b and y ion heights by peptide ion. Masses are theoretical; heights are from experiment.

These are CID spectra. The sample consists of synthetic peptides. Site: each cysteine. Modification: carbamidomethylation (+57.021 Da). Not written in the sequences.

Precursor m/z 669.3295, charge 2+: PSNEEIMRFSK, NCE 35
234.145 9 y2
299.135 11 b3
381.213 20 y3
391.223 3 y6^2+
428.178 25 b4
455.744 3 y7^2+
479.227 11 b8^2+
520.266 12 y8^2+
537.314 51 y4
552.761 8 b9^2+
557.220 30 b5
577.287 72 y9^2+
596.277 27 b10^2+
620.803 100 y10^2+
781.439 68 y6
801.345 9 b7
910.482 73 y7
957.446 36 b8
1039.524 27 y8
1104.514 30 b9
1153.567 23 y9
1191.546 32 b10
1240.599 18 y10

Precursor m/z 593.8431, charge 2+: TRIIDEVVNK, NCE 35
258.156 8 b2
261.156 50 y2
294.671 4 y5^2+
300.179 4 b5^2+
352.185 24 y6^2+
360.224 22 y3
371.240 21 b3
414.235 4 b7^2+
459.293 26 y4
463.769 2 b8^2+
465.269 20 y8^2+
484.324 12 b4
520.790 6 b9^2+
543.319 2 y9^2+
588.335 22 y5
599.351 54 b5
703.362 28 y6
728.394 50 b6
816.446 6 y7
827.462 69 b7
926.531 100 b8
929.530 7 y8
1040.573 34 b9

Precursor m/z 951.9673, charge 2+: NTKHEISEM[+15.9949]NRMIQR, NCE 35
303.178 4 y2
416.262 8 y3
470.230 2 b8^2+
482.744 1 y7^2+
543.748 1 b9^2+
547.302 5 y4
600.769 4 b10^2+
647.324 2 y10^2+
711.845 2 y11^2+
744.340 4 b12^2+
780.375 1 y12^2+
800.882 33 b13^2+
810.410 2 b7
817.446 100 y6
844.422 13 y13^2+
894.946 4 y14^2+
939.453 2 b8
1086.488 62 b9
1200.531 62 b10
1293.640 3 y10
1487.673 17 b12
1600.757 24 b13
1728.816 7 b14

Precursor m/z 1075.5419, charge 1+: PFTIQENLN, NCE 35
346.176 1 b3
459.260 2 b4
587.319 8 b5
617.289 8 y5
716.361 17 b6
730.373 4 y6
830.404 17 b7
831.421 5 y7
943.488 100 b8

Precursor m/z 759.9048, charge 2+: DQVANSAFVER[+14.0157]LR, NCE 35
244.093 2 b2
343.161 1 b3
414.198 1 b4
458.320 5 y3
496.288 2 y8^2+
553.309 1 y9^2+
587.362 1 y4
588.828 3 y10^2+
638.362 2 y11^2+
686.431 2 y5
702.391 100 y12^2+
833.379 2 b8
904.536 2 y7
1231.607 1 b11
1344.691 2 b12